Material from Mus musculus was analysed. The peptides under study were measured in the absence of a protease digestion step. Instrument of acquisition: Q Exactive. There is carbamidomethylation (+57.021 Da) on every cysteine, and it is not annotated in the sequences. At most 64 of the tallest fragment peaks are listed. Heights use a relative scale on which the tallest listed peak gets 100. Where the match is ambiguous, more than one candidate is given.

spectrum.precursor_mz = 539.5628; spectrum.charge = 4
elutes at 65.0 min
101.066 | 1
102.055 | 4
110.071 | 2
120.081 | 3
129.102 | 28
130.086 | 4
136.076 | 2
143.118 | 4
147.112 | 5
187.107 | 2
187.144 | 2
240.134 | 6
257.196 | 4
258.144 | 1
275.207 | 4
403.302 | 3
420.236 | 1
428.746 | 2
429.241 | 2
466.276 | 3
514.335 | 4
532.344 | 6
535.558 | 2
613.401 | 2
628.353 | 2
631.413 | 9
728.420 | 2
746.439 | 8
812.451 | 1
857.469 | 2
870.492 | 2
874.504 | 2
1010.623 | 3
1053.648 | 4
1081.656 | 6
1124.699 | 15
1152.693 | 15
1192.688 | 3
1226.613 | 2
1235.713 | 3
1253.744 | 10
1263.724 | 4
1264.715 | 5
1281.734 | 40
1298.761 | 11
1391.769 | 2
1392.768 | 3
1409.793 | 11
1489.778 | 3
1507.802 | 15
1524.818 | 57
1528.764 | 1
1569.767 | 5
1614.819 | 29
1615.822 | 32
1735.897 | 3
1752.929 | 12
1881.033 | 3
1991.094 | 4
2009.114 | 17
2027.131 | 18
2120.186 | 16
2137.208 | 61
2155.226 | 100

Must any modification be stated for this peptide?
No modifications to list.

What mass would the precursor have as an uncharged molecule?
Subtract 1.00728 from the m/z and multiply the result by 4: 2154.222 Da.

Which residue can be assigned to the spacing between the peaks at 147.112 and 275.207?
The spacing comes out at 128.095. That corresponds to lysine (K), residue mass 128.095.

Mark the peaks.
102.055 [imm. E], 129.102 [y1-H2O], 130.086 [y1-NH3], 143.118 [a2], 147.112 [y1], 240.134 [internal-KE-H2O], 257.196 [y2-H2O], 258.144 [internal-KE], 275.207 [y2], 403.302 [y3], 428.746 [y7-H2O 2+], 429.241 [y7-NH3 2+], 514.335 [y4-H2O], 532.344 [y4], 613.401 [y5-H2O], 631.413 [y5], 746.439 [y6], 812.451 [b15 2+], 857.469 [y7-NH3], 870.492 [y15-H2O 2+], 874.504 [y7], 1010.623 [b9], 1081.656 [b10], 1124.699 [a11], 1152.693 [b11], 1253.744 [a12], 1263.724 [b12-H2O], 1264.715 [b12-NH3], 1281.734 [b12], 1392.768 [b13-NH3], 1409.793 [b13], 1507.802 [b14-NH3], 1524.818 [b14], 1735.897 [b16-NH3], 1752.929 [b16], 1881.033 [b17], 1991.094 [b18-H2O], 2009.114 [b18], 2155.226 [parent]

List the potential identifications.
#1 GIRAKRAKEAAEQDVEKKK [almost certain, 99%]

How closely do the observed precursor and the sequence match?
The error is -0.6 ppm relative to the theoretical m/z of 539.5631.